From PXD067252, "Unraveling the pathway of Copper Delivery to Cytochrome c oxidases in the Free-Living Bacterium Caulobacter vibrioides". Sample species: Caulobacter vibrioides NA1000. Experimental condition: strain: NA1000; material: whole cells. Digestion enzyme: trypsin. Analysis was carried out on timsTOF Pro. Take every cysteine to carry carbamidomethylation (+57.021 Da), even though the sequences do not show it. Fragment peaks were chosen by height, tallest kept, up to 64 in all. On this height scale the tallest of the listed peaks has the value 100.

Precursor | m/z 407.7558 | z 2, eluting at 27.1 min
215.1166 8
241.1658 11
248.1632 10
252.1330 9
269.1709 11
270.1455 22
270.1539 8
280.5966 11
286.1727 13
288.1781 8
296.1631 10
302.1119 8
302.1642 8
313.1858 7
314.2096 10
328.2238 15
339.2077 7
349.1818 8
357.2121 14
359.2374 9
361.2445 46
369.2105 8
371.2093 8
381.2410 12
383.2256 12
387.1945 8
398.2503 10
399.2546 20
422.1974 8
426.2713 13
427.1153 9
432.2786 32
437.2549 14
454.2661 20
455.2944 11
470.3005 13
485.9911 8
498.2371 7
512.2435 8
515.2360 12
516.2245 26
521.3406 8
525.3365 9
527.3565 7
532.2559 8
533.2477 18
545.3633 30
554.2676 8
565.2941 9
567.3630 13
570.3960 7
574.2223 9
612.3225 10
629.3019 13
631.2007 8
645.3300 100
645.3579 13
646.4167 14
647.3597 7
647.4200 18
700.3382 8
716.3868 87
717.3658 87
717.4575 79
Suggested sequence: PATIALTK
Conf.: 99%
Monoisotopic mass: 813.4960 Da
Share of listed intensity explained: 29%
Bonds covered: 6 of 7
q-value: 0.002
Protein: Cys-tRNA(Pro)/Cys-tRNA(Cys) deacylase (CCNA_01014, A0A0H3C8E7)
Position in protein: 6-13
Termini: one end was not made by the enzyme
Stretches of unproven order: T7-K8
Peak identities:
mz,ion
248.1632,y(2)
361.2445,y(3)
432.2786,y(4)
545.3633,y(5)
646.4167,y(6)
717.4575,y(7)
270.1455,b(3)
383.2256,b(4)
454.2661,b(5)
527.3565,y(5)-18
252.1330,b(3)-18
426.2713,a(5)
357.2121,internal ATIA